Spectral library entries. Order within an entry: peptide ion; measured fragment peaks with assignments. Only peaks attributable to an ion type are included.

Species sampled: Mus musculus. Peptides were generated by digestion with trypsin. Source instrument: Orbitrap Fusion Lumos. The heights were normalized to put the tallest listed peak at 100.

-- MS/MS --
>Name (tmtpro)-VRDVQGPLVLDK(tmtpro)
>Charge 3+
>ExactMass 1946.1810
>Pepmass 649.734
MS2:
305.2130 (int. 30) "intact tag"
404.2811 (int. 7) "b1"
451.3182 (int. 100) "y1"
451.7709 (int. 8) "b5^2"
520.2932 (int. 9) "b7-NH3^2"
566.3450 (int. 60) "y2"
644.0624 (int. 13) "parent-NH3^3"
658.3755 (int. 7) "b3-NH3"
675.4079 (int. 16) "b3"
679.4276 (int. 75) "y3"
778.4960 (int. 25) "y4"
902.5345 (int. 16) "b5"
959.5554 (int. 16) "b6"
1056.6046 (int. 20) "b7"
1141.7001 (int. 52) "a8"
1169.6924 (int. 72) "b8"
1240.7639 (int. 36) "a9"
1268.7614 (int. 62) "b9"
1381.8444 (int. 24) "b10"
1496.8694 (int. 37) "b11"
Certainty: 0.99